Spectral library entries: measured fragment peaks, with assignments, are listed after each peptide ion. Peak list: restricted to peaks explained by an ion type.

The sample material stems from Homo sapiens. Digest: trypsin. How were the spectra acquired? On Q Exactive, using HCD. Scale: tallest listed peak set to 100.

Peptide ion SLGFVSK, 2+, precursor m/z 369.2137
173.1286 -> 100.0 (a2)
537.3036 -> 51.4 (y5)
201.1236 -> 9.9 (b2)
147.1129 -> 7.1 (y1)
129.1025 -> 6.4 (y1-18)
480.2831 -> 3.8 (y4)
130.0863 -> 2.7 (y1-17)
143.1181 -> 2.7 (int(LG-28))
334.1771 -> 2.5 (int(FVS))
171.1129 -> 2.2 (int(LG))
650.3867 -> 2.2 (y6)
391.1982 -> 2.1 (int(GFVS))
258.1447 -> 2.0 (b3)
Assignment confidence: good, 95%